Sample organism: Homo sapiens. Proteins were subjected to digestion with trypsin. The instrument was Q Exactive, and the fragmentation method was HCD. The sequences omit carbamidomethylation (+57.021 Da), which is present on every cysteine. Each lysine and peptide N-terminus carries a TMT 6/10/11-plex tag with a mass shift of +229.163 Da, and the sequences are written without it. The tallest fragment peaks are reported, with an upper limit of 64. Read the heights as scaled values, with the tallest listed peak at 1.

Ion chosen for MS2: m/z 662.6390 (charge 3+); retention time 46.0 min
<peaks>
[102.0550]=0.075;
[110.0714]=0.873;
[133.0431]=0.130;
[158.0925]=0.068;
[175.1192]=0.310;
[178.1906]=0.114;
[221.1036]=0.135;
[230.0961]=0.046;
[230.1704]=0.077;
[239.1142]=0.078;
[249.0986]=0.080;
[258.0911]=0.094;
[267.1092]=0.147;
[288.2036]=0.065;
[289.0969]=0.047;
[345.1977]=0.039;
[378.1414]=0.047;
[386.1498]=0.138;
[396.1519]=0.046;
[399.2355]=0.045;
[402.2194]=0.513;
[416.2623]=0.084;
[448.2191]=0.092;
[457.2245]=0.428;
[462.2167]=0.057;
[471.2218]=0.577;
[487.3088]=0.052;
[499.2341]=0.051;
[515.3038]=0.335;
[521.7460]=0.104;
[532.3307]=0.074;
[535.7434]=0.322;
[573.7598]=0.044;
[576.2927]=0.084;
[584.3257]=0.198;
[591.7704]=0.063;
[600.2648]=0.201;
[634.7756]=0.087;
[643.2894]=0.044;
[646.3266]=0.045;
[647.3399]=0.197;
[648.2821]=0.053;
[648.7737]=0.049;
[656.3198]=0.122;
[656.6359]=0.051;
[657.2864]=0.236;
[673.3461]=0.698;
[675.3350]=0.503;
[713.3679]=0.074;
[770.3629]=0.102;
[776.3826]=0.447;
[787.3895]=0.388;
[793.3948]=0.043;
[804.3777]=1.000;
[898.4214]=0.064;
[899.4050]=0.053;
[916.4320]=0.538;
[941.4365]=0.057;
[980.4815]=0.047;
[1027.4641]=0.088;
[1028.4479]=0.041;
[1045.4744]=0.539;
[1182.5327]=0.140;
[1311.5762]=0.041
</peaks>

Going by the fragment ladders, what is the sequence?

Precursor m/z = 662.6390, charge = 3+, neutral mass = 1984.895 Da.

y series from the C-terminal end, starting value H2O + H+ (19.018):
y1 175.1192: +156.1014 = R
y2 288.2036: +113.0844 = L/I
y3 416.2623: +128.0587 = Q
y4 576.2927: +160.0304 = C(+57.02)
y5 673.3461: +97.0534 = P
y6 787.3895: +114.0434 = N
y7 916.4320: +129.0425 = E
y8 1045.4744: +129.0424 = E
y9 1182.5327: +137.0583 = H
y10 1311.5762: +129.0435 = E
The whole peptide (MH+) lies 674.33 above the last y ion, matching a gap of unknown composition

For the b series, read from the N-terminus and start from a proton (1.007):
b2 402.2194: +401.2121 = a gap (could be D + G, after taking off the terminal +229.16, in either order)
b3 515.3038: +113.0844 = L/I
b4 675.3350: +160.0312 = C(+57.02)
b5 804.3777: +129.0427 = E
b6 941.4365: +137.0588 = H

What the steps support is [401.2121 Da]LCEHEENPCQLR; they leave the rest open. L is written for L/I.

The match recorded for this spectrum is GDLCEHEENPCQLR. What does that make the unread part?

- [TMT6plex]-GD: calculated 401.211, observed 401.2121
Peptide mass: 1984.893 Da (calculated).

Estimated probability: 99%
Peak labels: 175.1192: y1 | 288.2036: y2 | 416.2623: y3 | 576.2927: y4 | 673.3461: y5 | 787.3895: y6 | 916.4320: y7 | 1045.4744: y8 | 1182.5327: y9 | 591.7704: y9^2+ | 1311.5762: y10 | 402.2194: b2 | 515.3038: b3 | 675.3350: b4 | 804.3777: b5 | 941.4365: b6 | 471.2218: b6^2+ | 535.7434: b7^2+ | 600.2648: b8^2+ | 657.2864: b9^2+ | 158.0925: y1-NH3 | 399.2355: y3-NH3 | 656.3198: y5-NH3 | 770.3629: y6-NH3 | 898.4214: y7-H2O | 899.4050: y7-NH3 | 1027.4641: y8-H2O | 1028.4479: y8-NH3 | 462.2167: b6-H2O^2+ | 648.2821: b9-H2O^2+ | 648.7737: b9-NH3^2+ | 487.3088: a3 | 647.3399: a4 | 776.3826: a5 | 656.6359: prec-H2O^3+ | 230.0961: internal PC-CO | 239.1142: internal EH-CO | 249.0986: internal EH-H2O | 258.0911: internal PC | 267.1092: internal EH | 289.0969: internal CQ | 378.1414: internal EHE-H2O | 386.1498: internal PCQ | 396.1519: internal EHE | 499.2341: internal PCQL | 102.0550: imm. E | 110.0714: imm. H | 133.0431: imm. C(cam) | 230.1704: intact tag